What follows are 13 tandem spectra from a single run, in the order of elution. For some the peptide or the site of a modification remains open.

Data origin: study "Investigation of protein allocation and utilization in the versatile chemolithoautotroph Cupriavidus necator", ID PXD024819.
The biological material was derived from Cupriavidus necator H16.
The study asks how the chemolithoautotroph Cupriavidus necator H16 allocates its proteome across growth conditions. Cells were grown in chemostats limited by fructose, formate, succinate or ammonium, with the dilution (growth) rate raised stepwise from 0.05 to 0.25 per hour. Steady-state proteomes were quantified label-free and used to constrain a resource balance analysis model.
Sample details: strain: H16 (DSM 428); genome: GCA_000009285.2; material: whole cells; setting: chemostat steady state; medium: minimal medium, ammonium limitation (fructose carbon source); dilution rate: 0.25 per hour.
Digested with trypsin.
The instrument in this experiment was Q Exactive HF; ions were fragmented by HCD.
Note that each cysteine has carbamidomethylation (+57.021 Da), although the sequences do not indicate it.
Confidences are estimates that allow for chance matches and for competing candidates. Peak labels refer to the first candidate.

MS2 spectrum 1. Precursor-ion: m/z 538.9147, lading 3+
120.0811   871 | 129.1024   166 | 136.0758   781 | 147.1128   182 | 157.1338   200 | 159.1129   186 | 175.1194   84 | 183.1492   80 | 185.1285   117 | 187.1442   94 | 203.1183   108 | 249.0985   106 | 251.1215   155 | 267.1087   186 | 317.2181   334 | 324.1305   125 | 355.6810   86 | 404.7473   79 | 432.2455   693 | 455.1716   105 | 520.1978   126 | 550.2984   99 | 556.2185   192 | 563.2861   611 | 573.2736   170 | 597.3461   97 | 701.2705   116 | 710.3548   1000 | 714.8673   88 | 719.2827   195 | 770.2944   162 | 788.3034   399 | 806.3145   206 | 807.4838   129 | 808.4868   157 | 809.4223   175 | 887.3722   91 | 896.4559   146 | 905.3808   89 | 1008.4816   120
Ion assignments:
ion	m/z
y1	147.1128
y3	317.2181
y3^2+	159.1129
y4	432.2455
y5	563.2861
y6	710.3548
y6^2+	355.6810
y7	809.4223
y8	896.4559
b2	267.1087
b3	324.1305
b4	455.1716
b5	556.2185
b6	719.2827
b7	806.3145
b8	905.3808
y1-H2O	129.1024
b2-H2O	249.0985
b6-H2O	701.2705
b7-H2O	788.3034
b8-H2O	887.3722
imm(F)	120.0811
imm(Y)	136.0758
Candidate: EHGMTYSVFMN(+0.98)GLK, 0.99
Error: +0.3 ppm
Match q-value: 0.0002

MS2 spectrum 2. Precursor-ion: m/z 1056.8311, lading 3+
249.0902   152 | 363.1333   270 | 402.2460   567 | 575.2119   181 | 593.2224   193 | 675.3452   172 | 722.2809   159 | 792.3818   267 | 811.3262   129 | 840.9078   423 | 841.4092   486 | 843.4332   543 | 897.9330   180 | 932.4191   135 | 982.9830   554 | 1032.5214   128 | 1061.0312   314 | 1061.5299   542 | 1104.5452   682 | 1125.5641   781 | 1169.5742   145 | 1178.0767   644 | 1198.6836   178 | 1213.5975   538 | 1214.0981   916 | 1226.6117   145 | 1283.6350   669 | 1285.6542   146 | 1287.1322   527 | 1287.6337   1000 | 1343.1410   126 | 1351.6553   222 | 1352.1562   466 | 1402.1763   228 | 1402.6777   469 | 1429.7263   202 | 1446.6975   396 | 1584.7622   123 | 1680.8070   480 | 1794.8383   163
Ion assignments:
ion	m/z
y4	402.2460
y7	675.3452
y9	843.4332
y12	1125.5641
y13	1226.6117
y14	1283.6350
y15	1446.6975
y16^2+	792.3818
y17	1680.8070
y17^2+	840.9078
y18	1794.8383
y18^2+	897.9330
y20^2+	982.9830
y21^2+	1032.5214
y22^2+	1061.0312
y23^2+	1104.5452
y24^2+	1178.0767
y25^2+	1213.5975
y26^2+	1287.1322
y27^2+	1351.6553
y28^2+	1402.1763
b3	363.1333
b5	593.2224
b7	811.3262
y24-NH3^2+	1169.5742
y27-NH3^2+	1343.1410
b5-H2O	575.2119
b6-H2O	722.2809
internal M(+15.99)T	249.0902
y17^2+ isotope	841.4092
y22^2+ isotope	1061.5299
y25^2+ isotope	1214.0981
y26^2+ isotope	1287.6337
y27^2+ isotope	1352.1562
y28^2+ isotope	1402.6777
Candidate: TNM(+15.99)TEFAFSGVGINPHYGTPANPAGTDGVAR as its M+3 isotope, 0.99
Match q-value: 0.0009

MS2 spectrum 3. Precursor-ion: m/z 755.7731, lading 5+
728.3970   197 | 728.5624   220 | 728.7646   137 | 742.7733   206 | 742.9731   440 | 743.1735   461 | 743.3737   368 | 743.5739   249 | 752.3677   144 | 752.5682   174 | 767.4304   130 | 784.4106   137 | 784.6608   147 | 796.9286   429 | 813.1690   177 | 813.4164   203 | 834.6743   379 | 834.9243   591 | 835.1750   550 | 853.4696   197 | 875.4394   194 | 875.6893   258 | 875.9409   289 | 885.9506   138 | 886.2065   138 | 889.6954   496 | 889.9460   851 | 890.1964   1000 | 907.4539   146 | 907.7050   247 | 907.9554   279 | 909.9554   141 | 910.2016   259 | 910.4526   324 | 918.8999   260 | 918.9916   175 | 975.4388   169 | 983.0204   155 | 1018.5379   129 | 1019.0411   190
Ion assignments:
ion	m/z
y12^2+	728.3970
y13^2+	796.9286
y14^2+	853.4696
y15^2+	918.9916
y16^2+	983.0204
y17^2+	1018.5379
prec-CH4SO^5+	742.7733
prec-CH4SO^5+ isotope	742.9731
prec-CH4SO^5+ 2nd isotope	743.1735
prec-CH4SO^5+ 3rd isotope	743.3737
y17^2+ isotope	1019.0411
Candidate: M(+15.99)AGYSDDQNRADALTLAQMLHTIWSCPRPVIAR as its M+1 isotope, 0.60

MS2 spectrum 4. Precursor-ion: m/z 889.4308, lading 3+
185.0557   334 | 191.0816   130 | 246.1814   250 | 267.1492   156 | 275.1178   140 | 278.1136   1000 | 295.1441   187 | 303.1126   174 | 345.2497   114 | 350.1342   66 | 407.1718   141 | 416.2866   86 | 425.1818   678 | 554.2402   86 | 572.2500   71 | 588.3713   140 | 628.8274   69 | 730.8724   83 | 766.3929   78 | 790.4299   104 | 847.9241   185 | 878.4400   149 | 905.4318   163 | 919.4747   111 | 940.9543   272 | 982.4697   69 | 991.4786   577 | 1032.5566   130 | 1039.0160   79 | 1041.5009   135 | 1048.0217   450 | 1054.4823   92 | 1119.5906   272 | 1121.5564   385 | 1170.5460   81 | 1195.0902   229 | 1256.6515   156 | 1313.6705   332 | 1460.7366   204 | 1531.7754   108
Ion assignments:
ion	m/z
y2	246.1814
y3	345.2497
y4	416.2866
y6	588.3713
y8	790.4299
y9	919.4747
y10	1032.5566
y11	1119.5906
y12	1256.6515
y12^2+	628.8274
y13	1313.6705
y14	1460.7366
y14^2+	730.8724
y15	1531.7754
y15^2+	766.3929
y16^2+	847.9241
y17^2+	905.4318
y18^2+	940.9543
y19^2+	991.4786
y20^2+	1048.0217
y21^2+	1121.5564
y22^2+	1195.0902
b2	278.1136
b3	425.1818
b4	572.2500
y19-H2O^2+	982.4697
y20-H2O^2+	1039.0160
b3-H2O	407.1718
b4-H2O	554.2402
internal FF-CO	267.1492
internal FF	295.1441
internal ADY	350.1342
Candidate: SW(+3.99)FFLTADYAFGHSLESDTAAVVK, 0.90
Error: +0.2 ppm
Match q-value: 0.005

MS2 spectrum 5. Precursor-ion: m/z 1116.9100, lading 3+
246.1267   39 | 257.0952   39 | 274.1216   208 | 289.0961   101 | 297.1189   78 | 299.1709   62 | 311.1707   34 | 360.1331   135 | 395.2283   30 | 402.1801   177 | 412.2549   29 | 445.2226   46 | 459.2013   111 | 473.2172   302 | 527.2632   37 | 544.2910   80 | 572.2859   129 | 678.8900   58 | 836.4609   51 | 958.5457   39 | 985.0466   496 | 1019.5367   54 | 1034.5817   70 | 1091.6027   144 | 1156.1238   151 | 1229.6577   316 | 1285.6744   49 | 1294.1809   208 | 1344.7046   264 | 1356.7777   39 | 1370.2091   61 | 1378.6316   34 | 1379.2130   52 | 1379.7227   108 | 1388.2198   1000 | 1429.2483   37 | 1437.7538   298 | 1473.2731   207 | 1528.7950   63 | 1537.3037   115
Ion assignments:
ion	m/z
y9	958.5457
y12	1356.7777
y12^2+	678.8900
y15^2+	836.4609
y18^2+	985.0466
y19^2+	1034.5817
y20^2+	1091.6027
y21^2+	1156.1238
y22^2+	1229.6577
y23^2+	1294.1809
y24^2+	1344.7046
y25^2+	1388.2198
y26^2+	1437.7538
y27^2+	1473.2731
y28^2+	1537.3037
b2	274.1216
b3	402.1801
b4	473.2172
b5	572.2859
b12	1378.6316
y23-NH3^2+	1285.6744
y25-H2O^2+	1379.2130
y26-NH3^2+	1429.2483
y28-NH3^2+	1528.7950
a2	246.1267
a4	445.2226
a5	544.2910
internal CQ	289.0961
internal QAV	299.1709
internal NVP	311.1707
internal CQA	360.1331
internal CQAV	459.2013
y25-H2O^2+ isotope	1379.7227
Candidate: LCQAVSTEFENVPSLSLDRLEQLGAFVAPR as its M+2 isotope, 0.99
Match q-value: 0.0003

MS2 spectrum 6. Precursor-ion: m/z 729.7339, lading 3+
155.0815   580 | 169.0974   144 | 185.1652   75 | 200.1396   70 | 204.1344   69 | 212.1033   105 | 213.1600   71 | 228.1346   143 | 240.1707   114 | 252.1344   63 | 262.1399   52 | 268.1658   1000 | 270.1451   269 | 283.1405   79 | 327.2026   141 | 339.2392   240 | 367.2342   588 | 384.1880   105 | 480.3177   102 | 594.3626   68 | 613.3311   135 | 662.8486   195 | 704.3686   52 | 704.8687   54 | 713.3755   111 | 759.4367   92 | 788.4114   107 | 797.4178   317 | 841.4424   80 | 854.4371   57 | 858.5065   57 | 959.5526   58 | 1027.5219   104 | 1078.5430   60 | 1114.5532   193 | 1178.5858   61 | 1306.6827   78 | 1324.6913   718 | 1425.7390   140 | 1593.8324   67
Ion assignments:
ion	m/z
y2	262.1399
y5	613.3311
y7	841.4424
y8	1027.5219
y9	1114.5532
y11	1324.6913
y11^2+	662.8486
y12	1425.7390
y12^2+	713.3755
y14	1593.8324
y14^2+	797.4178
y15^2+	854.4371
b2	155.0815
b3	268.1658
b4	367.2342
b5	480.3177
b6	594.3626
y11-H2O	1306.6827
y12-H2O^2+	704.3686
y14-H2O^2+	788.4114
a3	240.1707
a4	339.2392
internal PA	169.0974
internal LV-CO	185.1652
internal LN-CO	200.1396
internal NP	212.1033
internal LV	213.1600
internal LN	228.1346
internal PAT-H2O	252.1344
internal PAT	270.1451
internal NPA	283.1405
internal VLN	327.2026
internal NPAT	384.1880
y12-H2O^2+ isotope	704.8687
Candidate: (+26.02)-AGLVLNPATPLSWLDHTLDK, 0.90
Error: +2.9 ppm
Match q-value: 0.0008

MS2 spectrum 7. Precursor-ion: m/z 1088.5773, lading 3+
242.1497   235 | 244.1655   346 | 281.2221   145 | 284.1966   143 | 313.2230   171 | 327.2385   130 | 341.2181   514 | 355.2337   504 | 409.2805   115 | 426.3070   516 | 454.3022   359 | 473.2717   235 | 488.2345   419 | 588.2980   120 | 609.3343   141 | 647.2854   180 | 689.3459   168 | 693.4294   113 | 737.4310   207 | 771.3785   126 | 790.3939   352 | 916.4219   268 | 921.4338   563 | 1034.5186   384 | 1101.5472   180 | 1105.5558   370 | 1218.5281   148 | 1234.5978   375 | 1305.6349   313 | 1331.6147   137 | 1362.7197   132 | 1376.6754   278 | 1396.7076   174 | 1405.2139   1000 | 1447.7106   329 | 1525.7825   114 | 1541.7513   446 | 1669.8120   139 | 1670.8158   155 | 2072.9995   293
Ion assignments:
ion	m/z
y2	244.1655
y4	473.2717
y5	588.2980
y6	689.3459
y7	790.3939
y8	921.4338
y9	1034.5186
y10	1105.5558
y11	1234.5978
y12	1305.6349
y13	1376.6754
y14	1447.7106
y19	2072.9995
y27^2+	1405.2139
y30^2+	1525.7825
b3	284.1966
b4	341.2181
b5	454.3022
b8	693.4294
y27-NH3^2+	1396.7076
a4	313.2230
a5	426.3070
internal AGL	242.1497
Candidate: LVAGLPAAIANAKPDNWLAAAEAIMTTDTQPK as its M+1 isotope, 0.99
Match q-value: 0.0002

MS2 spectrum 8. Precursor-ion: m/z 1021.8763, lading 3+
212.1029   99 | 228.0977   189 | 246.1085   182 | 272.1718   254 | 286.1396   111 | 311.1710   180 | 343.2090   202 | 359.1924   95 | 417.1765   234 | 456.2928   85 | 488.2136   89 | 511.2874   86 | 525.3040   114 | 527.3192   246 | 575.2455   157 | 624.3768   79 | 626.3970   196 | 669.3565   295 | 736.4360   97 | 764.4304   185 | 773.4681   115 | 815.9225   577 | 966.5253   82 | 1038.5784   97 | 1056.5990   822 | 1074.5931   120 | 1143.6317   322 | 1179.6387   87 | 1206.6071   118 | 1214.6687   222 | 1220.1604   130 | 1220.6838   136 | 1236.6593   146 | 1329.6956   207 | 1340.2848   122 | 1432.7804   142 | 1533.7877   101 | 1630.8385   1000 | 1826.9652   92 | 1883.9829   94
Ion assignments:
ion	m/z
y2	272.1718
y3	343.2090
y4	456.2928
y6	626.3970
y7	773.4681
y9	1056.5990
y10	1143.6317
y11	1214.6687
y12	1329.6956
y14	1533.7877
y15	1630.8385
y15^2+	815.9225
y17	1826.9652
y18	1883.9829
b3	246.1085
b4	359.1924
b7	669.3565
b10	966.5253
b13	1179.6387
b14	1236.6593
b16	1432.7804
b3-H2O	228.0977
internal PN	212.1029
internal PNV	311.1710
internal PGFD	417.1765
internal PGFDA	488.2136
internal PTVAAA	511.2874
internal PGFDAS	575.2455
Candidate: SSALPNVPTVAAAGPVPGFDASPWFGLLAPR as its M+1 isotope, 0.99
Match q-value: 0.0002

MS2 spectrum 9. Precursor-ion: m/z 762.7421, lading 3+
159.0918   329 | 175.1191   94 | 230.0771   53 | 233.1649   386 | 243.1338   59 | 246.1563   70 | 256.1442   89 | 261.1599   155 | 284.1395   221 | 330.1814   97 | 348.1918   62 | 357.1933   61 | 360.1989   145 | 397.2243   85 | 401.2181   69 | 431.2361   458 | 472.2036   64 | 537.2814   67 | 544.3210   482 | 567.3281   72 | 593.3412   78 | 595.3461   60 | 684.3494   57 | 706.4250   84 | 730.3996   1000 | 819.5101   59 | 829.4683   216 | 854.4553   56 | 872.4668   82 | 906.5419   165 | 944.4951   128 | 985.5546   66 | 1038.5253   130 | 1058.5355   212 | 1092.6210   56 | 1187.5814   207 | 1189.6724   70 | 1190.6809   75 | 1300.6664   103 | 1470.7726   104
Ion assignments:
ion	m/z
y1	175.1191
y2	246.1563
y3	360.1989
y4	431.2361
y5	544.3210
y6	730.3996
y7	829.4683
y8	944.4951
y9	1058.5355
y10	1187.5814
y11	1300.6664
y13	1470.7726
b2	261.1599
b3	348.1918
b8	872.4668
b9	985.5546
y6-NH3^2+	357.1933
b3-H2O	330.1814
b4-H2O	401.2181
b6-H2O	684.3494
b8-H2O	854.4553
a2	233.1649
internal ND	230.0771
internal LE	243.1338
internal PW-CO	256.1442
internal PW	284.1395
internal PWL	397.2243
internal LEND	472.2036
internal PWLGL	567.3281
imm(W)	159.0918
Candidate: FISAPWLGLLENDVWLANAR as its M+1 isotope, 0.99
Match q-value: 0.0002

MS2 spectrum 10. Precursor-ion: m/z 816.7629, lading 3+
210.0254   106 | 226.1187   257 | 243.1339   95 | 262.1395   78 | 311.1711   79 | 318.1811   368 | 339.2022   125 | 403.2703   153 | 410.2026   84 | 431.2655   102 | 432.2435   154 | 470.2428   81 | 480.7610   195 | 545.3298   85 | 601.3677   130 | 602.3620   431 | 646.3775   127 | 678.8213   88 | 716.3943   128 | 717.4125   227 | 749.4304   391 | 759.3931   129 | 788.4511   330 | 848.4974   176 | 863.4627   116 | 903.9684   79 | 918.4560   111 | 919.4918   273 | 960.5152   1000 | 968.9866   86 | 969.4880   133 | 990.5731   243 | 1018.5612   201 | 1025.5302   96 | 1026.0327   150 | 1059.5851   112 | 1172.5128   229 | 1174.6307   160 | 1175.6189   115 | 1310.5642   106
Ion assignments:
ion	m/z
y5	602.3620
y6	749.4304
y7	848.4974
y9	990.5731
y17^2+	968.9866
y18^2+	1025.5302
internal AVF	318.1811
internal IPQ	339.2022
internal PQLM	470.2428
y17^2+ isotope	969.4880
y18^2+ isotope	1026.0327
Candidate: GIPQLMSELEEDIAAVFPTTRK as its M+3 isotope, 0.90
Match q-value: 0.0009
Likely co-fragmented peptide: EAGVAIDYVLEIDVPFDAIIER, charge 3, m/z 816.43; its peaks: y5 601.3677, y6 716.3943, y7 863.4627, b9 918.4560, y8 960.5152, y9 1059.5851

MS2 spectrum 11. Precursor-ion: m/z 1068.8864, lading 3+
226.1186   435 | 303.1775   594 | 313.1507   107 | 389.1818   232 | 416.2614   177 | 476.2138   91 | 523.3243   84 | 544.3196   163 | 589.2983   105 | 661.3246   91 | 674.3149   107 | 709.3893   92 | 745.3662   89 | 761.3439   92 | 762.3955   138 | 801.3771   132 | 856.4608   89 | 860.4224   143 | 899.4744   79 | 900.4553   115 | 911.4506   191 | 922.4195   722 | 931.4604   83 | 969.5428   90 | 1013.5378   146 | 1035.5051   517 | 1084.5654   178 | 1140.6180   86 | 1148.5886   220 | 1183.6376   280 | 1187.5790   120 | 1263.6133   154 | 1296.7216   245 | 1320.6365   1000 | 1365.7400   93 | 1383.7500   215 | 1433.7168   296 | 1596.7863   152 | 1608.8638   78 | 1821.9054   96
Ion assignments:
ion	m/z
y3	303.1775
y4	416.2614
y6	544.3196
y7	762.3955
y8	922.4195
y9	1035.5051
y10	1148.5886
y11	1263.6133
y12	1320.6365
y13	1433.7168
y14	1596.7863
y16	1821.9054
y16^2+	911.4506
b6	523.3243
b8	709.3893
b9	856.4608
b10	969.5428
b11	1084.5654
b12	1183.6376
b13	1296.7216
b14	1383.7500
b16	1608.8638
y7-NH3	745.3662
b14-H2O	1365.7400
internal PQ	226.1186
internal SPQ	313.1507
internal PQY	389.1818
internal SPQY	476.2138
internal PQYIGD	674.3149
Candidate: LGLPAAGEFLDVISPQYIGDLICW(+31.99)GAIGAR, 0.90
Error: +1.5 ppm
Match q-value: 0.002

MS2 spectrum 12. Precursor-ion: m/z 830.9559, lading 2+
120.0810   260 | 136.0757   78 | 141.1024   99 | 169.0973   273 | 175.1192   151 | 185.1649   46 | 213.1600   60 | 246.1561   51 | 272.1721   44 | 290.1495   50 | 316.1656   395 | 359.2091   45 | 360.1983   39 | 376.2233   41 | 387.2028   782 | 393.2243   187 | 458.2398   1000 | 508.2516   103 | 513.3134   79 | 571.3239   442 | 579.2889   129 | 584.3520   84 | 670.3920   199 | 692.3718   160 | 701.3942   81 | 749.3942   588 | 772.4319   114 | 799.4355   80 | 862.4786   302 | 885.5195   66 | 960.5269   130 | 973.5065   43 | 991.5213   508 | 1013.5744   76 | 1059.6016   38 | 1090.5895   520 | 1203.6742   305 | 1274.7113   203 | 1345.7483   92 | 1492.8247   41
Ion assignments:
ion	m/z
y1	175.1192
y3	393.2243
y4	508.2516
y5	579.2889
y6	692.3718
y7	749.3942
y8	862.4786
y9	991.5213
y10	1090.5895
y11	1203.6742
y12	1274.7113
y13	1345.7483
y14	1492.8247
b2	169.0973
b3	316.1656
b4	387.2028
b5	458.2398
b6	571.3239
b7	670.3920
b8	799.4355
y9-H2O	973.5065
a2	141.1024
a4	359.2091
internal LV-CO	185.1649
internal LV	213.1600
internal AFA	290.1495
imm(F)	120.0810
Candidate: (+26.02)-AAFAALVELGLADAFR, 0.90
Error: -0.7 ppm
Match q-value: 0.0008

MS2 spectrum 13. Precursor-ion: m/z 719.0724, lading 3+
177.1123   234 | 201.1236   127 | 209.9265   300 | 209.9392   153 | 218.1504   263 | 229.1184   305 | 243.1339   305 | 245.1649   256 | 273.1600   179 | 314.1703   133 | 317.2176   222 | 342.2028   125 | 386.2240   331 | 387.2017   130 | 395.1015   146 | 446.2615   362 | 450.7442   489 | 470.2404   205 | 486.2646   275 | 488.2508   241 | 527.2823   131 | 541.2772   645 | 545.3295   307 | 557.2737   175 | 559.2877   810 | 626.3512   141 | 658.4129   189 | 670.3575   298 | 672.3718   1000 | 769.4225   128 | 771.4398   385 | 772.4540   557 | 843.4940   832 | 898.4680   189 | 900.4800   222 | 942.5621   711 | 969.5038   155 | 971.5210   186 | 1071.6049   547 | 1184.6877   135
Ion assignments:
ion	m/z
y2	218.1504
y3	317.2176
y4	446.2615
y5	545.3295
y6	658.4129
y7	772.4540
y8	843.4940
y9	942.5621
y10	1071.6049
y11	1184.6877
b2	273.1600
b3	387.2017
b4	488.2508
b5	559.2877
b6	672.3718
b7	771.4398
b8	900.4800
b9	971.5210
y2-NH3	201.1236
b4-H2O	470.2404
b5-H2O	541.2772
a2	245.1649
internal VE	229.1184
internal LE	243.1339
internal EAL	314.1703
internal LVE	342.2028
Candidate: (+26.02)-VFNTALVEALEVANLVEVAK, 0.90
Error: +0.8 ppm
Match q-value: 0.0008